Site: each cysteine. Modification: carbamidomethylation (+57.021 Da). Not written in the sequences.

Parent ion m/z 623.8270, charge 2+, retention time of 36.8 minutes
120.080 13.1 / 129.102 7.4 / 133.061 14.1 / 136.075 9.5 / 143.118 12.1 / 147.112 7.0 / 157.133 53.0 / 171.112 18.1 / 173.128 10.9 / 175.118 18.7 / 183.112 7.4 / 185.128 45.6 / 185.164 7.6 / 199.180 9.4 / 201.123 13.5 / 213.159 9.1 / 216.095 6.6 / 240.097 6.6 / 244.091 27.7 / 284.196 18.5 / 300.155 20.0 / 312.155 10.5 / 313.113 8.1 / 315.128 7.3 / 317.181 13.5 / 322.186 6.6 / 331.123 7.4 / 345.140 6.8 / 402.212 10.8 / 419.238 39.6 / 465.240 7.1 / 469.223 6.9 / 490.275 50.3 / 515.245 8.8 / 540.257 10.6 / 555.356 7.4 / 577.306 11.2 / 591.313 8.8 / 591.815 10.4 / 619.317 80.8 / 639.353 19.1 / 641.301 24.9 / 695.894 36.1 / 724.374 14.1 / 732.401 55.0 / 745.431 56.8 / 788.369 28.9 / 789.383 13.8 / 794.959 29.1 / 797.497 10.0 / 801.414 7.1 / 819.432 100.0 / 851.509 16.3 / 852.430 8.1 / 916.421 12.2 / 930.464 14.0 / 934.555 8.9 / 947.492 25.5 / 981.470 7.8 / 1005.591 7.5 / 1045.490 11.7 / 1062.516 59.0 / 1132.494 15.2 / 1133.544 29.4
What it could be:
* LADQSIEAPFR: almost certain
Calculated mass: 1245.6354 Da
Share of listed intensity explained: 59%
Cleavages seen: 10 of 10
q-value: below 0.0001
Protein match: PH domain-containing protein (tbc-2, Q23419)
Protein positions: 236-246
Protein's organism: Caenorhabditis elegans
Peaks accounted for: imm F = 120.080, a2 = 157.133, internal SI-CO = 173.128, y1 = 175.118, internal SI-H2O = 183.112, b2 = 185.128, internal SI = 201.123, internal QS = 216.095, internal DQ = 244.091, b3 = 300.155, internal DQS-H2O = 313.113, internal ADQ = 315.128, y2 = 322.186, internal DQS = 331.123, y3-NH3 = 402.212, y3 = 419.238, y8-H2O(2+) = 465.240, y4 = 490.275, b5 = 515.245, y5 = 619.317, y6 = 732.401, y7-H2O = 801.414, y7 = 819.432, y8-NH3 = 930.464, y8 = 947.492, y9-NH3 = 1045.490, y9 = 1062.516, y10 = 1133.544

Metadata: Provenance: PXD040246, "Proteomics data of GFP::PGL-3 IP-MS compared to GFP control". The analysed material came from Caenorhabditis elegans. Conditions of this sample: material: embryos; treatment: heat stress (26 °C); extract: GFP-Trap immunoprecipitation. Protease: trypsin. How were the spectra acquired? On Orbitrap Exploris 480, using HCD.